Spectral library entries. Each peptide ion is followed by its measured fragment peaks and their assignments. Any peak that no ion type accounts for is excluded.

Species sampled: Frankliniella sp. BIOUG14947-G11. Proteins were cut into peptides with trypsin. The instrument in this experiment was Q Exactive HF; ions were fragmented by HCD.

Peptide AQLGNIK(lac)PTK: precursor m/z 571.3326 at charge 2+
(200.103 100) (b2) / (942.560 87) (y8) / (829.477 65) (y7) / (345.212 54) (y3) / (183.076 35) (b2-NH3) / (545.330 23) (y4) / (147.113 14) (y1) / (129.102 12) (y1-H2O) / (658.412 10) (y5) / (130.086 8) (y1-NH3) /
(526.808 8) (y9-H2O²⁺) / (313.186 7) (b3) / (772.454 7) (y6) / (285.155 6) (int LGN) / (1053.591 6) (y9-NH3) / (485.271 5) (int GNIK(lac)) / (467.223 5) (b5-NH3) / (172.108 4) (a2) / (171.112 4) (int LG) / (925.531 3) (y8-NH3)
Confidence: 90%

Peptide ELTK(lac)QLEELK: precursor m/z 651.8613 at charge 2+
(759.423 100) (y6) / (1060.586 93) (y8) / (215.139 92) (a2) / (631.365 72) (y5) / (959.539 56) (y7) / (147.113 55) (y1) / (518.281 42) (y4) / (530.798 37) (y8²⁺) / (243.134 34) (b2) / (260.196 33) (y2) /
(129.102 30) (y1-H2O) / (742.396 27) (y6-NH3) / (389.239 27) (y3) / (302.170 24) (int TK(lac)) / (480.275 22) (y7²⁺) / (371.228 20) (y3-H2O) / (741.413 19) (y6-H2O) / (225.123 18) (b2-H2O) / (526.286 18) (b4-H2O) / (767.425 18) (b6-H2O) /
(430.229 17) (int TK(lac)Q) / (654.343 17) (b5-H2O) / (326.170 16) (b3-H2O) / (130.086 16) (y1-NH3) / (500.271 13) (y4-H2O) / (284.160 10) (int TK(lac)-H2O)
Confidence: 90%

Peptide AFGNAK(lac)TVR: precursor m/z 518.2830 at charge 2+
(817.451 100) (y7) / (191.118 65) (a2) / (120.081 53) (immonium F) / (219.113 21) (b2) / (646.388 18) (y5) / (575.351 18) (y4) / (760.427 17) (y6) / (375.234 10) (y3) / (800.424 7) (y7-NH3) / (175.118 6) (y1) /
(482.764 4) (y8²⁺) / (276.133 4) (b3) / (172.071 4) (int GN) / (380.719 4) (y6²⁺) / (474.248 3) (y8-NH3²⁺) / (386.203 2) (int NAK(lac))
Confidence: 90%

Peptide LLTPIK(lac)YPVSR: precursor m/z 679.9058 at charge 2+
(516.297 100) (y8²⁺) / (1031.588 84) (y8) / (227.175 46) (b2) / (199.180 35) (a2) / (566.821 34) (y9²⁺) / (821.450 29) (y6) / (557.815 27) (y9-H2O²⁺) / (621.334 27) (y5) / (1132.637 23) (y9) / (458.271 17) (y4) /
(328.222 12) (b3) / (934.533 11) (y7) / (175.119 11) (y1) / (136.076 11) (immonium Y) / (670.899 7) (precursor-H2O²⁺) / (411.259 6) (int PIK(lac)) / (467.772 5) (y7²⁺)
Confidence: 90%